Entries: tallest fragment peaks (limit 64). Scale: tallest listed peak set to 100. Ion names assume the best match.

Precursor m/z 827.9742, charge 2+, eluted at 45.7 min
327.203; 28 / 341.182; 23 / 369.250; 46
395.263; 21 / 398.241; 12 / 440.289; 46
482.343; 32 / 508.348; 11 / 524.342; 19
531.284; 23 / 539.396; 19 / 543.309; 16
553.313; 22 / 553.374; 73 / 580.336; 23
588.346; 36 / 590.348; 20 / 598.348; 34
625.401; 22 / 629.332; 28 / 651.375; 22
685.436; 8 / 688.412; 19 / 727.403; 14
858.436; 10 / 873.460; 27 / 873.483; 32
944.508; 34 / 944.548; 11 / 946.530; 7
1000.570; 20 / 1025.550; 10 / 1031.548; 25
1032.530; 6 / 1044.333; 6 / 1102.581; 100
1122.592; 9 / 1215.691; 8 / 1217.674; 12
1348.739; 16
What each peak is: b4 at 369.250; b5 at 440.289; b6 at 553.374; y6 at 588.346; y8-NH3 at 727.403; y9 at 873.483; y10 at 944.508; y11 at 1031.548; y12 at 1102.581; y13 at 1215.691
Best candidate: AALIAIASAEGVLASAAR (highly likely)
Elemental formula: C72H127N21O23
Calculated monoisotopic mass: 1653.9414 Da
Mass error: -4.5 ppm
Protein match: HTH tetR-type domain-containing protein (CCNA_00529, A0A0H3C4W5)
Observed mass: 1653.934 Da
Stretches of unproven order: A1-I4, E10-V12, L13-R18

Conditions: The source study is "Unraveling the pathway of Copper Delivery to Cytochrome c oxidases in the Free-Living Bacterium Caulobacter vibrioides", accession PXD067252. The sample was prepared from Caulobacter vibrioides NA1000. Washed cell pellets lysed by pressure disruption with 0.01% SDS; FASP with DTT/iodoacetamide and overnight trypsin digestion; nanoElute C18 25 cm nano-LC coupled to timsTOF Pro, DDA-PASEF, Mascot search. Sample conditions: strain: NA1000; material: whole cells. enzyme=trypsin. Data were collected on timsTOF Pro.